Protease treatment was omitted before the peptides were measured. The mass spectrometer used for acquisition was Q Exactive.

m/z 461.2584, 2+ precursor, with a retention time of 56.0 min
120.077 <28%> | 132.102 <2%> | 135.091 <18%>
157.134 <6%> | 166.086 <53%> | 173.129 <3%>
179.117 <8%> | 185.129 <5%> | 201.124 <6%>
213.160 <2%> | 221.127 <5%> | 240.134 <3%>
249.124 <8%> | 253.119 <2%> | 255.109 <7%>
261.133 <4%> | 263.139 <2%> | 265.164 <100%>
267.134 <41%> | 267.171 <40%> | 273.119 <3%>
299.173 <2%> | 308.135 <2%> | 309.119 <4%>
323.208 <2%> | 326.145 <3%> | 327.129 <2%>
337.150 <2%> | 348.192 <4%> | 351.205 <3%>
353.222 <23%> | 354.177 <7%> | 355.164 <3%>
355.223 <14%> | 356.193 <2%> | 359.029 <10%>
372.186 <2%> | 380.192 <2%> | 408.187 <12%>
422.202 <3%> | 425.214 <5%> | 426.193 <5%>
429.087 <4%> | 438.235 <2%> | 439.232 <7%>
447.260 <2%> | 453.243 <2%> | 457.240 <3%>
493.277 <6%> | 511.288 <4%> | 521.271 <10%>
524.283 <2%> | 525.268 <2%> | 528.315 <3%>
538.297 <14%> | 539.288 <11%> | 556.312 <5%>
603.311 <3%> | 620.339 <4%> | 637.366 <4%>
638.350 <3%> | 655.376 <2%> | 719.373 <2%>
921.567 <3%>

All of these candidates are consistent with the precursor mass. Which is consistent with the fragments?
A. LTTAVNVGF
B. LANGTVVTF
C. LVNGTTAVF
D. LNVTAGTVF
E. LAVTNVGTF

B (LANGTVVTF). b and y ions matched in the spectrum: 1 for A, 8 for B, 3 for C, 2 for D and 4 for E.

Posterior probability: 99%
Fragment ions:
166.086: y1
267.134: y2
185.129: b2
299.173: b3
356.193: b4
457.240: b5
556.312: b6
655.376: b7
249.124: y2-18
348.192: y3-18
447.260: y4-18
719.373: y7-18
439.232: b5-18
538.297: b6-18
539.288: b6-17
637.366: b7-18
638.350: b7-17
157.134: a2
528.315: a6
255.109: int(NGT-18)
273.119: int(NGT)
372.186: int(NGTV)